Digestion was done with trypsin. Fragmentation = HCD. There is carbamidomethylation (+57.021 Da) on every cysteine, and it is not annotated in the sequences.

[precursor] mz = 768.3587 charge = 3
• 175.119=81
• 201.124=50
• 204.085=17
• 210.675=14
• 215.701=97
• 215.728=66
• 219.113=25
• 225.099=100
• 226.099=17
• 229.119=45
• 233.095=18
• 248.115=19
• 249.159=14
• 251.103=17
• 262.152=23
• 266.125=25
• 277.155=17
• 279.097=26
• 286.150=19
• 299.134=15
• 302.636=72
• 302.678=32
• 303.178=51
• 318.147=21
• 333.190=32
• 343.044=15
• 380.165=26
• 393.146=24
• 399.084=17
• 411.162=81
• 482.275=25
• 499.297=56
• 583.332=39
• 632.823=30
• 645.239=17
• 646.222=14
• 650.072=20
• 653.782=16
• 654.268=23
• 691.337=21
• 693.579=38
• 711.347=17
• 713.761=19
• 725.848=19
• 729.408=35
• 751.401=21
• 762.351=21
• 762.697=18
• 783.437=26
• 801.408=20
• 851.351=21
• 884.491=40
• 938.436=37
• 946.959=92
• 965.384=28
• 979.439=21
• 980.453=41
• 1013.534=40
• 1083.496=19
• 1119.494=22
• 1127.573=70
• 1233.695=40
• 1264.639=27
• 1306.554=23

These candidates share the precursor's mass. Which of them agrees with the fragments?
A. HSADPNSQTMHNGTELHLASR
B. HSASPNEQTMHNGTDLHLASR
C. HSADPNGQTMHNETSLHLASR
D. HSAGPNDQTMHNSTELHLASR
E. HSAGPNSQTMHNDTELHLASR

HSADPNGQTMHNETSLHLASR (C).

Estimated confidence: 99%
Fragment assignments: 175.12 [y1] | 225.10 [b2] | 262.15 [y2] | 333.19 [y3] | 393.15 [b4-H2O] | 411.16 [b4] | 583.33 [y5] | 632.82 [y11(2+)] | 762.35 [prec-H2O(3+)] | 762.70 [prec-NH3(3+)] | 783.44 [y7] | 884.49 [y8] | 938.44 [y17-NH3(2+)] | 946.96 [y17(2+)] | 1013.53 [y9] | 1083.50 [y20(2+)] | 1127.57 [y10] | 1264.64 [y11]